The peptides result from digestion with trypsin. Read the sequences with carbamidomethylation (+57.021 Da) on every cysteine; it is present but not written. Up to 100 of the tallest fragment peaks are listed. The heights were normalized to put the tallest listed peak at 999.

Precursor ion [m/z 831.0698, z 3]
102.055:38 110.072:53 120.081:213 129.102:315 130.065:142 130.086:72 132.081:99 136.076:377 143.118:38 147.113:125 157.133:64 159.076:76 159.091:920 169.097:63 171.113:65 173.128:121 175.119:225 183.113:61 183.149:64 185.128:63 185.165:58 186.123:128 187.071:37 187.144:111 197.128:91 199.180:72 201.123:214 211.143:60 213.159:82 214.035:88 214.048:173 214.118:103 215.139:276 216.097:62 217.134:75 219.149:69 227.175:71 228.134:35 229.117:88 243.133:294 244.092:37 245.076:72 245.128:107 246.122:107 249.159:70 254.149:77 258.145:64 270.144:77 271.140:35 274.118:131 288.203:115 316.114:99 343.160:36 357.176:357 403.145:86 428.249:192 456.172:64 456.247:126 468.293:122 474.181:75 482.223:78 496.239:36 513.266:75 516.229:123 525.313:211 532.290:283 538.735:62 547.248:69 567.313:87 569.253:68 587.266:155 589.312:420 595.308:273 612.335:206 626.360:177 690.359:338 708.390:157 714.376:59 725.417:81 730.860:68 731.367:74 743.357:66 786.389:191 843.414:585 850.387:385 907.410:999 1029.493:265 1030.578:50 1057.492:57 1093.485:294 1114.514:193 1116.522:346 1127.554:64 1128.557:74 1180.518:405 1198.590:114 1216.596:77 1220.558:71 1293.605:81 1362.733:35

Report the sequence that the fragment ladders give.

The precursor ion at m/z 831.0698 carries charge 3+, so its neutral mass is 2490.188 Da.

Here is the y series, read from the C-terminus and starting from water plus a proton (19.018):
y1 175.119: +156.101 = R
y2 288.203: +113.084 = L/I
y4 532.290: +244.087 = a gap (could be D + E, or M(+15.99) + P, in either order)
y5 589.312: +57.022 = G
y6 690.359: +101.047 = T
y7 850.387: +160.028 = C(+57.02)
y8 907.410: +57.023 = G
y9 1093.485: +186.075 = W
y10 1180.518: +87.033 = S
y11 1293.605: +113.087 = L/I
MH+ - last y ion: 1197.59 = an unread stretch

b series, reading in from the N-terminus, initial value a proton (1.007):
b2 243.133: +242.126 = a gap (could be E + L/I, or K + N, in either order)
b3 357.176: +114.043 = N
b4 456.247: +99.071 = V
b5 513.266: +57.019 = G
b6 612.335: +99.069 = V
b7 725.417: +113.082 = L/I
b(n) 1127.554: +402.137 = an unread stretch
b(n) 1198.590: +71.036 = A

Together the steps give [gap 242.126]NVGVL[gap 402.137]ALSWGCTG[gap 244.087]LR, with each open stretch written as its mass. Each L may be isoleucine.

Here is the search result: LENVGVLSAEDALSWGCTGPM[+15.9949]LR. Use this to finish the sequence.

242.126: LE, 242.127 by calculation
402.137: SAED, 402.139 by calculation
244.087: PM[+15.9949], 244.088 by calculation
Peptide mass: 2490.188 Da (calculated).

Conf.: 0.99
Fragment assignments:
* 102.06 = E immonium
* 157.13 = int(AL-CO)
* 159.08 = int(SA)
* 159.09 = W immonium
* 173.13 = int(LS-CO)
* 175.12 = y1
* 183.11 = int(LS-H2O)
* 185.13 = int(AL)
* 185.17 = int(VL-CO)
* 186.12 = int(NV-CO)
* 187.07 = int(DA)
* 201.12 = int(LS)
* 213.16 = int(VL)
* 214.12 = int(NV)
* 215.14 = a2
* 216.10 = int(EN-CO)
* 243.13 = b2
* 244.09 = int(EN)
* 245.08 = int(ED)
* 246.12 = int(SW-CO)
* 271.14 = int(NVG)
* 274.12 = int(SW)
* 288.20 = y2
* 316.11 = int(AED)
* 343.16 = int(ENV)
* 357.18 = b3
* 403.15 = int(SAED)
* 428.25 = a4
* 456.25 = b4
* 468.29 = y4-CH4SO
* 496.24 = b5-NH3
* 513.27 = b5
* 525.31 = y5-CH4SO
* 532.29 = y4
* 538.74 = y9-NH3^2
* 547.25 = y9^2
* 589.31 = y5
* 595.31 = b6-NH3
* 612.34 = b6
* 626.36 = y6-CH4SO
* 690.36 = y6
* 708.39 = b7-NH3
* 725.42 = b7
* 786.39 = y7-CH4SO
* 843.41 = y8-CH4SO
* 850.39 = y7
* 907.41 = y8
* 1029.49 = y9-CH4SO
* 1093.49 = y9
* 1116.52 = y21-NH3^2
* 1127.55 = b11
* 1128.56 = b11 isotope
* 1180.52 = y10
* 1198.59 = b12
* 1293.61 = y11